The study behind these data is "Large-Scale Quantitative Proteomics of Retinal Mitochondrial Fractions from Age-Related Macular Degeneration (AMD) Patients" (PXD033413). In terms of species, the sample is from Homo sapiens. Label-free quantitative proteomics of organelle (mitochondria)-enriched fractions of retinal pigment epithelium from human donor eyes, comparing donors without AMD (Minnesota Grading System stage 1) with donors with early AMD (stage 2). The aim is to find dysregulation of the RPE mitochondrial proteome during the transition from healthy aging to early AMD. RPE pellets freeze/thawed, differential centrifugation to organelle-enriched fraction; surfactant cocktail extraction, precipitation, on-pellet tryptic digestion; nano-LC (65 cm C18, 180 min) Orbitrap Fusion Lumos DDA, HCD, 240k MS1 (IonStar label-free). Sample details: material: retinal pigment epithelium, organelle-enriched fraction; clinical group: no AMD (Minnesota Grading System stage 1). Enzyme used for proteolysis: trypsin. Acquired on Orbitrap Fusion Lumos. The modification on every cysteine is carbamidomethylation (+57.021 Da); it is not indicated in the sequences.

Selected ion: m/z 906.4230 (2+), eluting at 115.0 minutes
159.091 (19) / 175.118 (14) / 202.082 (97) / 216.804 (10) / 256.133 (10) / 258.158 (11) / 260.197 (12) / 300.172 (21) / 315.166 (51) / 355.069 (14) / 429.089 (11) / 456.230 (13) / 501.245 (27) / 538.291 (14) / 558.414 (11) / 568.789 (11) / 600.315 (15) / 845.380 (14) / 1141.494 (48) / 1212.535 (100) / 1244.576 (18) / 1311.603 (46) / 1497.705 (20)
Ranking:
* SNIWVAGD[Dehydrated]AACFYDIK, probability 0.85
* something else, probability 0.15
Mods: dehydration on D8; Molecular formula: C83H118N20O24S; Error: -1.9 ppm; Explained intensity: 76%; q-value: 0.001; From protein: Apoptosis-inducing factor 1, mitochondrial (AIFM1, O95831); Residues: 431-446; Measured neutral mass: 1810.831 Da; Stretches of unproven order: S1-N2, G7-A10, C11-F12, Y13-D14, I15-K16
Ion assignments:
159.091 (19) (W immonium) / 175.118 (14) (unknown) / 202.082 (97) (b2+) / 216.804 (10) (unknown) / 256.133 (10) (unknown) / 258.158 (11) (unknown) / 260.197 (12) (y2+) / 300.172 (21) (IW internal) / 315.166 (51) (b3+) / 355.069 (14) (unknown) / 429.089 (11) (unknown) / 456.230 (13) (unknown) / 501.245 (27) (b4+) / 538.291 (14) (y4+) / 558.414 (11) (unknown) / 568.789 (11) (unknown) / 600.315 (15) (b5+) / 845.380 (14) (y6+) / 1141.494 (48) (y10+) / 1212.535 (100) (y11+) / 1244.576 (18) (unknown) / 1311.603 (46) (y12+) / 1497.705 (20) (unknown)